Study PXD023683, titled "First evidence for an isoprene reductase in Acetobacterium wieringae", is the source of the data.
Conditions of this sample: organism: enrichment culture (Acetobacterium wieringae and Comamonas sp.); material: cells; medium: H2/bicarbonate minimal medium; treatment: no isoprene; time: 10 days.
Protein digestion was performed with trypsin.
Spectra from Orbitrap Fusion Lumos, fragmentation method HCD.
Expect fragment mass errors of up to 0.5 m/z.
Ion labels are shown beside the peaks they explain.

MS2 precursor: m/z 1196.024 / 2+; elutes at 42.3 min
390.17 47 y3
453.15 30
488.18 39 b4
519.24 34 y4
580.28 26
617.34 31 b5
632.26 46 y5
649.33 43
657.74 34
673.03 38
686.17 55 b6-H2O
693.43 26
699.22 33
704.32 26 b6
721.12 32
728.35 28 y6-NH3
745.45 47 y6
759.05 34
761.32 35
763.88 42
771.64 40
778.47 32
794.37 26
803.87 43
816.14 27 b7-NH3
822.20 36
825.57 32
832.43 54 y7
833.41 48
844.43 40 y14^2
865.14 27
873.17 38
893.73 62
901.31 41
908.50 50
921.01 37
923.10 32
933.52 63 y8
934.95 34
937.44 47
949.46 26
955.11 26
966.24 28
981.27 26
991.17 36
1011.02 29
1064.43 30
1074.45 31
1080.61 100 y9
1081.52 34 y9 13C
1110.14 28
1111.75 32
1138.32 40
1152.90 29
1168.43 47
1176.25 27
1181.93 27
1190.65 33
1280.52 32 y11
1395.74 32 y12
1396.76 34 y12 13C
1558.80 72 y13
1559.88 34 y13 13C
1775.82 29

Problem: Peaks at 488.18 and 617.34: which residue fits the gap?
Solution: It works out to 129.16, which fits glutamate (E) (residue mass 129.04).

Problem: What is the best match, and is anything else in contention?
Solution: NDEEESEYDSIFTSLLENEK
Confidence: 99%

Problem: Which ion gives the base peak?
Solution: The signal at m/z 1080.61 corresponds to y9, namely the last 9 residues (FTSLLENEK), charge 1+.

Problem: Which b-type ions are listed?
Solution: b4, b5 and b6.

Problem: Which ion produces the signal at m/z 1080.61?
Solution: The identity of the m/z 1080.61 peak is y9: the last 9 residues (FTSLLENEK), charge 1+.

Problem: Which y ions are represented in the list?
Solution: y3, y4, y5, y6, y7, y8, y9, y11, y12, y13 and y14.